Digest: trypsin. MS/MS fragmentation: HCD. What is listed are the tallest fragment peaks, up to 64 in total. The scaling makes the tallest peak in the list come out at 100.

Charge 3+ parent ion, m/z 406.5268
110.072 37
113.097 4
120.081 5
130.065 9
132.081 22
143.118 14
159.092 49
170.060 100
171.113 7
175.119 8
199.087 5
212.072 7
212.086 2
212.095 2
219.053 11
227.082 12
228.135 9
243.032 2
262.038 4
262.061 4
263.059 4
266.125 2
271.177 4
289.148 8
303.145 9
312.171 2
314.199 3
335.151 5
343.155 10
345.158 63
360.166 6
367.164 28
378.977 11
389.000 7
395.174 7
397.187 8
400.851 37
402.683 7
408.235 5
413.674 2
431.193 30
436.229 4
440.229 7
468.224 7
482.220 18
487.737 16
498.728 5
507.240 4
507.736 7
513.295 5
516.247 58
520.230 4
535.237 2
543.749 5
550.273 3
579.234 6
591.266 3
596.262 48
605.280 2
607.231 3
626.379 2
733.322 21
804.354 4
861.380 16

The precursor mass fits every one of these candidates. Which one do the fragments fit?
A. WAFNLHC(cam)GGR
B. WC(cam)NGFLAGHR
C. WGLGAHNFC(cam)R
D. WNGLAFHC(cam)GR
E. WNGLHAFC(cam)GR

WGLGAHNFC(cam)R, choice C. Number of matched b and y ions: 2 for A, 4 for B, 12 for C, 2 for D and 2 for E.

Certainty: very high
Labelled peaks:
- 110.072: imm H
- 120.081: imm F
- 143.118: GL-CO internal
- 159.092: imm W
- 171.113: GL internal
- 175.119: y1
- 228.135: GLG internal
- 266.125: GAH internal
- 335.151: y2
- 360.166: b7-NH3 2+
- 367.164: y5 2+
- 400.851: precursor-NH3 3+
- 402.683: y6 2+
- 431.193: y7 2+
- 482.220: y3
- 487.737: y8 2+
- 507.736: y9-NH3 2+
- 516.247: y9 2+
- 579.234: y4-NH3
- 596.262: y4
- 733.322: y5
- 804.354: y6
- 861.380: y7